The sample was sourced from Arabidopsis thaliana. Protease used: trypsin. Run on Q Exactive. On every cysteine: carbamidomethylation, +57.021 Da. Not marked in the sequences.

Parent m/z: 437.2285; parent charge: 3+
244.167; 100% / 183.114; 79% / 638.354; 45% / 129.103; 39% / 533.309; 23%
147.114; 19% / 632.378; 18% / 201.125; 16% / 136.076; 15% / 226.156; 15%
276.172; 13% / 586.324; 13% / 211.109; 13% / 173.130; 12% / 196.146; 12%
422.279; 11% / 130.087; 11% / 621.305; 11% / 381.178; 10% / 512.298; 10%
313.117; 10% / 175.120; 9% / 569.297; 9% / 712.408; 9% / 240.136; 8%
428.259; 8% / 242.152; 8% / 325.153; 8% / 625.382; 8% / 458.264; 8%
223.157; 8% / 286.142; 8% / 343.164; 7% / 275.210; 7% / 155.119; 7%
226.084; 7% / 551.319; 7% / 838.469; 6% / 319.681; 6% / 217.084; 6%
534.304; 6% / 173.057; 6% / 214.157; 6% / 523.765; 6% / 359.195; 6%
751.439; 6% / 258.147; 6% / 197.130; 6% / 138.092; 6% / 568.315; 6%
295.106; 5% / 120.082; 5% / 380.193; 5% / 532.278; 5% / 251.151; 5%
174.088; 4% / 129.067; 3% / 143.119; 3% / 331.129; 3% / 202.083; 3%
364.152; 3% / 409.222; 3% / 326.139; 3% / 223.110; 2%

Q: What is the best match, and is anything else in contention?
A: EVENSISEFKK [0.98]

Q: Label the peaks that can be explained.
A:
- imm F, 120.082
- y1-H2O, 129.103
- y1-NH3, 130.087
- y1, 147.114
- a2, 201.125
- b2-H2O, 211.109
- y2, 275.210
- int(ENS-H2O), 313.117
- y5 2+, 319.681
- int(VEN-H2O), 325.153
- int(ENS), 331.129
- int(VEN), 343.164
- int(SEF), 364.152
- y3, 422.279
- y9-H2O 2+, 532.278
- y4-H2O, 533.309
- y4, 551.319
- y5, 638.354
- y6, 751.439
- y7, 838.469

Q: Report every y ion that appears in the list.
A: y1, y2, y3, y4, y5, y6 and y7.

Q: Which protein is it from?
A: Trigger factor-like protein TIG, Chloroplastic (TIG, Q8S9L5), residues 499 to 509; the same sequence is also encoded elsewhere (other genes: 1).